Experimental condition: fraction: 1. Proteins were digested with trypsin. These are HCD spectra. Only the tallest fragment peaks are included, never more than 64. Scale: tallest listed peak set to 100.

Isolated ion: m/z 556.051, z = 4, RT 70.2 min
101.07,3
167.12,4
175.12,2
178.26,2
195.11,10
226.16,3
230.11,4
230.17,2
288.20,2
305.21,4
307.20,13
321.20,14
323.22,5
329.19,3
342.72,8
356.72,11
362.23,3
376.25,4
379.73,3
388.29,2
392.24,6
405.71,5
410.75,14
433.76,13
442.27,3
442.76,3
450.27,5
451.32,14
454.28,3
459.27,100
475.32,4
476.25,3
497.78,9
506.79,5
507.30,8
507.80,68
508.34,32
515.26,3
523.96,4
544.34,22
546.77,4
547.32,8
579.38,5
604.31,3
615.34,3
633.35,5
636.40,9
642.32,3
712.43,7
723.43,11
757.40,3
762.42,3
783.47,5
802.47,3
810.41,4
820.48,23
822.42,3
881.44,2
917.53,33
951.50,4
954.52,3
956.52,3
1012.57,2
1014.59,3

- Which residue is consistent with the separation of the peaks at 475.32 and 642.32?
  With a residue mass of 167.00, serine (S) with phosphorylation matches the gap of 167.00.

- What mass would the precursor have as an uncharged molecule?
  Computed: 2220.175 Da. Method: (m/z − 1.00728) × 4.

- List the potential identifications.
  1. (+304.21)-AVS(+79.97)PAATQPPPPSGAGK(+304.21) (very high)

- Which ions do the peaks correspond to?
  immonium Q 101.07 | int PP-CO 167.12 | int PP 195.11 | y1 2+ 226.16 | int TQ 230.11 | tag ion 305.21 | b1 376.25 | y6 2+ 410.75 | y7-H2O 2+ 450.27 | y1 451.32 | y7 2+ 459.27 | b2 475.32 | int PPPPS 476.25 | y8 2+ 507.80 | y2 508.34 | b3-H3PO4 544.34 | y9-H2O 2+ 547.32 | y3 579.38 | y4 636.40 | b3 642.32 | b5-H3PO4 712.43 | y5 723.43 | b6-H3PO4 783.47 | y6-H2O 802.47 | b5 810.41 | y6 820.48 | b6 881.44 | y7 917.53 | b8-H3PO4 1012.57 | y8 1014.59

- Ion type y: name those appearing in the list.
  y1, y2, y3, y4, y5, y6, y7 and y8.